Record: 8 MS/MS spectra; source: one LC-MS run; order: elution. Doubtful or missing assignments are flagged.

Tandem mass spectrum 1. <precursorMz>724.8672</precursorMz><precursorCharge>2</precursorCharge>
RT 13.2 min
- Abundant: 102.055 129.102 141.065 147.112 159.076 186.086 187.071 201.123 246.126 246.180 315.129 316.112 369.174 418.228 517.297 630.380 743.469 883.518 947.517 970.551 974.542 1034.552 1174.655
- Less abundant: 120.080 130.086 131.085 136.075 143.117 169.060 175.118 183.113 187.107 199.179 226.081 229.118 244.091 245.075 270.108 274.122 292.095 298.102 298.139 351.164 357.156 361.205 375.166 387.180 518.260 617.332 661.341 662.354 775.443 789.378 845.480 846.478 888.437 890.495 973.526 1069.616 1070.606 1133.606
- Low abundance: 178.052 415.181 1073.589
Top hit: AN[Deamidated]EVSGM[Oxidation]ILVGDVK
Confidence: 98%
Modified residues: deamidation on N2 and oxidation on M7
Precursor mass error: -2.1 ppm
Intensity explained: 64%
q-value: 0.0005
Protein match: Ribose-phosphate pyrophosphokinase A (prsA, Q54PA9)
Protein's organism: Dictyostelium discoideum
What each peak is: 102.055 (imm(E)), 129.102 (y1-18), 130.086 (y1-17), 147.112 (y1), 159.076 (a2), 169.060 (b2-18), 187.071 (b2), 187.107 (int(VS)), 201.123 (int(EV-28)), 229.118 (int(EV)), 245.075 (int(N[Deamidated]E)), 246.180 (y2), 292.095 (int(SGM[Oxidation])), 298.102 (b3-18), 316.112 (b3), 361.205 (y3), 415.181 (b4), 418.228 (y4), 517.297 (y5), 630.380 (y6), 743.469 (y7), 883.518 (y9-64), 890.495 (y8), 947.517 (y9), 970.551 (y10-64), 1034.552 (y10), 1069.616 (y11-64), 1133.606 (y11)

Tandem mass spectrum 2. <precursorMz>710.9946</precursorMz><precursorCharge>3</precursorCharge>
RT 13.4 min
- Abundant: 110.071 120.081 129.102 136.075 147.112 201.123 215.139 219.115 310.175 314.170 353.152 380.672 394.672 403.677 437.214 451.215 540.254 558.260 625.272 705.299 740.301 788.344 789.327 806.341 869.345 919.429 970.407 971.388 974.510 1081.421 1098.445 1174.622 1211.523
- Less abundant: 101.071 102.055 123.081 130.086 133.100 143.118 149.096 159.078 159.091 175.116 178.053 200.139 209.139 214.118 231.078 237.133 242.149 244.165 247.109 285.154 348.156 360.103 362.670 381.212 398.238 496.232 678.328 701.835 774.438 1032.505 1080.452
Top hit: HVASYM[Oxidation]TLLQTEDEDAYK as its M+1 isotope
Confidence: 99%
Modified residues: oxidation on M6
Intensity explained: 66%
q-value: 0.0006
Protein match: Large ribosomal subunit protein uL18 (rpl5, Q54XX3)
Protein's organism: Dictyostelium discoideum
What each peak is: 101.071 (imm(Q)), 102.055 (imm(E)), 110.071 (imm(H)), 129.102 (y1-18), 130.086 (y1-17), 136.075 (imm(Y)), 147.112 (y1), 209.139 (a2), 215.139 (int(TL)), 237.133 (b2), 242.149 (int(LQ)), 310.175 (y2), 353.152 (b6(2+)), 360.103 (int(DED)), 381.212 (y3), 394.672 (b7-18(2+)), 403.677 (b7(2+)), 451.215 (b8-18(2+)), 496.232 (y4), 540.254 (b5-18), 558.260 (b5), 625.272 (y5), 705.299 (b6), 740.301 (y6), 788.344 (b7-18), 806.341 (b7), 869.345 (y7), 919.429 (b8), 970.407 (y8), 1032.505 (b9), 1080.452 (y9-18), 1081.421 (y9-17), 1098.445 (y9), 1211.523 (y10)

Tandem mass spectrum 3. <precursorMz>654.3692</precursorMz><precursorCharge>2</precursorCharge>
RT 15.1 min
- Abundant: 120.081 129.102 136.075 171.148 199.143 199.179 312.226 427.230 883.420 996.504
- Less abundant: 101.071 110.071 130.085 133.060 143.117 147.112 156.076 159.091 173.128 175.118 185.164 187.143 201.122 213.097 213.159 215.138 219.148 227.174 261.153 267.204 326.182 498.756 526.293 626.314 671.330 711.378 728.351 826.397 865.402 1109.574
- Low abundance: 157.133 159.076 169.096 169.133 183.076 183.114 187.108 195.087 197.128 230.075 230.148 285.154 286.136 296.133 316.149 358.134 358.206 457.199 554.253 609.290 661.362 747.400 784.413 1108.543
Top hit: VVIIGDGQVTLGH
Confidence: 99%
Modified residues: none
Precursor mass error: -0.5 ppm
Intensity explained: 69%
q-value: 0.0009
Protein match: ATP-dependent protease subunit HslV (DDB_G0269282, Q55ED6)
Protein's organism: Dictyostelium discoideum
What each peak is: 101.071 (imm(Q)), 110.071 (imm(H)), 156.076 (y1), 171.148 (a2), 173.128 (int(VT-28)), 183.114 (int(VT-18)), 185.164 (int(VI-28)), 187.143 (int(TL-28)), 195.087 (y2-18), 197.128 (int(TL-18)), 199.143 (b2), 199.179 (int(II-28)), 201.122 (int(VT)), 213.097 (y2), 213.159 (int(VI)), 215.138 (int(TL)), 227.174 (int(II)), 230.075 (int(GDG)), 285.154 (int(GQV)), 286.136 (int(IGD)), 312.226 (b3), 326.182 (y3), 358.134 (int(GDGQ)), 427.230 (y4), 498.756 (y10(2+)), 526.293 (y5), 711.378 (y7), 826.397 (y8), 865.402 (y9-18), 883.420 (y9), 996.504 (y10)

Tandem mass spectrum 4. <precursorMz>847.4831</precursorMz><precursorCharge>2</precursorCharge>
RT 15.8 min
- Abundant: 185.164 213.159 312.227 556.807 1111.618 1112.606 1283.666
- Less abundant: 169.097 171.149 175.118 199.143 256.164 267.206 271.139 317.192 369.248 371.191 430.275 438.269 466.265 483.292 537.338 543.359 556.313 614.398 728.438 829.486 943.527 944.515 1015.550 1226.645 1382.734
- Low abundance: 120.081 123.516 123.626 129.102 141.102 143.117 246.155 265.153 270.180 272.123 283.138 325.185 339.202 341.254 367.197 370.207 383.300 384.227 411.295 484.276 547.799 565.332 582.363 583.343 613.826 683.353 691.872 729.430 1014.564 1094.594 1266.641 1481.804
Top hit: VLVVGN[Deamidated]PANTNALIAAR
Confidence: 75%
Other candidates: VLVVGNPAN[Deamidated]TNALIAAR (20%)
Protein match: Probable malate dehydrogenase 2, mitochondrial (mdhB, Q54D04)
Protein's organism: Dictyostelium discoideum
What each peak is, taking the likeliest candidate: 141.102 (int(PA-28)), 169.097 (int(PA)), 171.149 (int(VV-28)), 175.118 (y1), 185.164 (a2), 199.143 (int(VV)), 213.159 (b2), 246.155 (y2), 256.164 (int(VVG)), 272.123 (int(VGN[Deamidated])), 283.138 (int(PAN)), 312.227 (b3), 317.192 (y3), 369.248 (int(LVVG)), 371.191 (int(VVGN[Deamidated])), 383.300 (a4), 411.295 (b4), 430.275 (y4), 543.359 (y5), 547.799 (y11-17(2+)), 556.313 (y11(2+)), 565.332 (b6-18), 583.343 (b6), 613.826 (y12(2+)), 614.398 (y6), 683.353 (y14-17(2+)), 691.872 (y14(2+)), 728.438 (y7), 829.486 (y8), 943.527 (y9), 1014.564 (y10), 1094.594 (y11-17), 1111.618 (y11), 1226.645 (y12), 1266.641 (y13-17), 1283.666 (y13), 1382.734 (y14), 1481.804 (y15)

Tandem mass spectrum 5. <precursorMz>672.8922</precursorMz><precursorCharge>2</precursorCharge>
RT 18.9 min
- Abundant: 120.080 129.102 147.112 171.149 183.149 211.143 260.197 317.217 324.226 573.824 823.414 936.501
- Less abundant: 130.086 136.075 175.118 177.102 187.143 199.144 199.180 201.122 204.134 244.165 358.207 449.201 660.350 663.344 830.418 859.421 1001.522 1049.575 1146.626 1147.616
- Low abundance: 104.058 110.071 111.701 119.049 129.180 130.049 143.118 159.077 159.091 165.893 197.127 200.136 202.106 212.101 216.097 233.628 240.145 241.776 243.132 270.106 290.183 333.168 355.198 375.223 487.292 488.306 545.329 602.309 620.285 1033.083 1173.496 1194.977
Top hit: VVPILYD[Carbamidomethyl]IDIK
Confidence: 70%
What each peak is: 129.102 (y1-18), 130.086 (y1-17), 136.075 (imm(Y)), 147.112 (y1), 171.149 (a2), 199.144 (b2), 260.197 (y2), 324.226 (int(PIL)), 375.223 (y3), 449.201 (int(LYD[Carbamidomethyl])), 487.292 (int(PILY)), 488.306 (y4), 573.824 (y9(2+)), 660.350 (y5), 823.414 (y6), 936.501 (y7), 1049.575 (y8), 1146.626 (y9)

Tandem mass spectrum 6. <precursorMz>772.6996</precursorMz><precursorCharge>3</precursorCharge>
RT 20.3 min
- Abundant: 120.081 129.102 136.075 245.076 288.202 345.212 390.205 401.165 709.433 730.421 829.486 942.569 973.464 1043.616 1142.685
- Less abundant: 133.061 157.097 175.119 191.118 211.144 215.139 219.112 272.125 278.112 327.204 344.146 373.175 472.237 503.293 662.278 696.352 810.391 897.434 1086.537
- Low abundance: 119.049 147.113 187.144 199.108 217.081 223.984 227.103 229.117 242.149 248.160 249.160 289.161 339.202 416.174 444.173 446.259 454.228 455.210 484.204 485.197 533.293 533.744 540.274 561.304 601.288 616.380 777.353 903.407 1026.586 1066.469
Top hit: FAVGDGDLQYYLYNYSTPTK as its M+1 isotope
Confidence: 99%
Modified residues: none
Intensity explained: 36%
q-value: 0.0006
Protein match: Glycylpeptide N-tetradecanoyltransferase (nmt, Q553B6)
Protein's organism: Dictyostelium discoideum
What each peak is: 120.081 (imm(F)), 129.102 (y1-18), 136.075 (imm(Y)), 147.113 (y1), 191.118 (a2), 219.112 (b2), 248.160 (y2), 272.125 (int(VGD)), 327.204 (y3-18), 345.212 (y3), 401.165 (int(DGDL)), 446.259 (y4), 533.293 (y5), 662.278 (b7), 696.352 (y6), 810.391 (y7), 903.407 (b9), 973.464 (y8), 1066.469 (b10), 1086.537 (y9)

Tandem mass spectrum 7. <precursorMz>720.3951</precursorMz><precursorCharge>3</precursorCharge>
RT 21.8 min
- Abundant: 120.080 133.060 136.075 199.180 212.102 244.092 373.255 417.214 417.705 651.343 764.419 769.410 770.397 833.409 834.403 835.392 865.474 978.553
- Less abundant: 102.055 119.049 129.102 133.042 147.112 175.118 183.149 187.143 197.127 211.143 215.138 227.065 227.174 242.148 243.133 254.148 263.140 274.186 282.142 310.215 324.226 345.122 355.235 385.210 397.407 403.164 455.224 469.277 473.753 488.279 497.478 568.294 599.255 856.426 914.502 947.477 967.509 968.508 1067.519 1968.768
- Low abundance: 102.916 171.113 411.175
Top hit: ILQNLC[Carbamidomethyl]GGPNIITLYDVVR as its M+1 isotope
Confidence: 99%
Modified residues: carbamidomethylation on C6
Intensity explained: 42%
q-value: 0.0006
Protein match: Casein kinase II subunit alpha (casK, Q02720)
Protein's organism: Dictyostelium discoideum
What each peak is: 133.042 (imm(C(cam))), 136.075 (imm(Y)), 175.118 (y1), 199.180 (a2), 212.102 (int(GGP)), 227.174 (b2), 274.186 (y2), 355.235 (b3), 373.255 (y3), 469.277 (b4), 488.279 (y4), 651.343 (y5), 764.419 (y6), 856.426 (b8), 865.474 (y7), 978.553 (y8), 1067.519 (b10)

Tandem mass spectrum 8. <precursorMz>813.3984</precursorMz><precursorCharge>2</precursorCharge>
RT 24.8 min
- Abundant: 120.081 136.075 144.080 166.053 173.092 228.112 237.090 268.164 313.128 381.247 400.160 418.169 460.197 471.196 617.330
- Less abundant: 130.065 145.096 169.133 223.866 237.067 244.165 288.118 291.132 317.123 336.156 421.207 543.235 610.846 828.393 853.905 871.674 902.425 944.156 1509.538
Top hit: TAYYSFYLPVALAM[Oxidation]
Confidence: 80%
What each peak is: 120.081 (imm(F)), 136.075 (imm(Y)), 145.096 (a2), 166.053 (y1), 173.092 (b2), 237.090 (y2), 268.164 (int(PVA)), 336.156 (b3), 381.247 (int(LPVA)), 421.207 (y4), 617.330 (y6)

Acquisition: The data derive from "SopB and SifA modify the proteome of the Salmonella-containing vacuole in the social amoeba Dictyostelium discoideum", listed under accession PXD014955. Species in the dataset: Dictyostelium discoideum and Salmonella enterica subsp. enterica serovar Typhimurium str. 14028S. The study asks how the Salmonella Typhimurium effectors SopB and SifA remodel the Salmonella-containing vacuole in the amoeba Dictyostelium discoideum. Fractions enriched in the vacuoles were isolated from amoebae infected with wild-type, sopB or sifA bacteria and analysed by gel-fractionated shotgun proteomics. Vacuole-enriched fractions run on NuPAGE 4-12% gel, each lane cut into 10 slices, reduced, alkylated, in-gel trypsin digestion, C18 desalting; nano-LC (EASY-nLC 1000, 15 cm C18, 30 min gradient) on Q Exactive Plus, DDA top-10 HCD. The sample: fraction: gel slice 7. Proteins were cut into peptides with trypsin. Peptides were fragmented with HCD.